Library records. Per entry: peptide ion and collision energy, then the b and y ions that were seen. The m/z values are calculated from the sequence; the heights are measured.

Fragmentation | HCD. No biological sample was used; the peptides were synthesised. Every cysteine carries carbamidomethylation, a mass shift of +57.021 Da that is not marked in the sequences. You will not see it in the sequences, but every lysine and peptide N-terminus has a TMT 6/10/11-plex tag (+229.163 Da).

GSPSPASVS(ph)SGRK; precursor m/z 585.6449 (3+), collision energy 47
813.430 | 90 (b7)
726.398 | 150 (b6)
655.361 | 30 (b5)
589.398 | 30 (y3)
558.308 | 999 (b4)
471.276 | 30 (b3)
376.276 | 420 (y1)
374.224 | 699 (b2)
338.719 | 100 (y4++)
287.192 | 320 (b1)

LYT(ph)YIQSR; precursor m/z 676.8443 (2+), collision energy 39
666.357 | 410 (y5)
506.318 | 430 (b2)
503.294 | 180 (y4)
390.210 | 280 (y3)
343.254 | 999 (b1)
262.151 | 260 (y2)
175.119 | 739 (y1)

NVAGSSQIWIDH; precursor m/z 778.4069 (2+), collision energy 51
873.463 | 150 (b7)
745.404 | 260 (b6)
658.372 | 430 (b5)
571.340 | 490 (b4)
514.319 | 539 (b3)
443.282 | 799 (b2)
344.213 | 999 (b1)
271.104 | 260 (y2)
156.077 | 959 (y1)

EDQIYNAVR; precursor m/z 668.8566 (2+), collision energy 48
992.489 | 50 (b6)
978.500 | 20 (y8)
878.446 | 70 (b5)
863.473 | 100 (y7)
735.415 | 30 (y6)
715.382 | 300 (b4)
622.331 | 60 (y5)
602.298 | 859 (b3)
474.240 | 859 (b2)
459.267 | 50 (y4)
359.213 | 240 (b1)
345.224 | 100 (y3)
274.187 | 100 (y2)
175.119 | 999 (y1)

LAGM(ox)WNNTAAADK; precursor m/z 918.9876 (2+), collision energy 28
1461.699 | 10 (b12)
1033.548 | 10 (y8)
919.505 | 999 (y7)
805.462 | 10 (y6)
704.414 | 20 (y5)
633.377 | 20 (y4)
618.348 | 10 (b4)
562.340 | 30 (y3)
491.303 | 20 (y2)
471.313 | 20 (b3)
414.291 | 40 (b2)
376.276 | 160 (y1)
343.254 | 50 (b1)

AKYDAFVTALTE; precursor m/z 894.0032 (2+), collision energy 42
1354.777 | 37 (b8)
1253.729 | 73 (b7)
1154.661 | 231 (b6)
1007.593 | 207 (b5)
936.555 | 366 (b4)
821.529 | 37 (b3)
713.411 | 49 (b9++)
677.892 | 244 (b8++)
658.465 | 61 (b2)
627.368 | 463 (b7++)
577.834 | 999 (b6++)
301.207 | 37 (b1)
249.108 | 134 (y2)
148.060 | 61 (y1)

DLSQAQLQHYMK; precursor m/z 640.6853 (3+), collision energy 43
1113.610 | 100 (b8)
985.552 | 190 (b7)
935.497 | 70 (y5)
872.468 | 729 (b6)
807.438 | 310 (y4)
744.409 | 739 (b5)
673.372 | 999 (b4)
670.380 | 919 (y3)
545.313 | 559 (b3)
507.316 | 979 (y2)
458.281 | 480 (b2)
404.223 | 120 (y4++)
376.276 | 999 (y1)
345.197 | 400 (b1)

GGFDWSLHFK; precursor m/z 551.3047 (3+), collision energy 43
992.504 | 40 (b7)
879.420 | 250 (b6)
792.388 | 160 (b5)
773.487 | 30 (y4)
660.403 | 240 (y3)
606.308 | 969 (b4)
523.803 | 10 (y6++)
523.344 | 999 (y2)
491.282 | 130 (b3)
430.763 | 10 (y5++)
387.247 | 10 (y4++)
376.276 | 549 (y1)
344.213 | 70 (b2)
330.705 | 270 (y3++)
287.192 | 40 (b1)

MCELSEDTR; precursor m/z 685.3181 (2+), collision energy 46
1094.470 | 10 (b7)
850.400 | 30 (b5)
763.368 | 60 (b4)
720.352 | 30 (y6)
650.284 | 250 (b3)
607.268 | 20 (y5)
521.241 | 160 (b2)
520.236 | 20 (y4)
391.194 | 30 (y3)
361.211 | 170 (b1)
276.167 | 999 (y2)
175.119 | 350 (y1)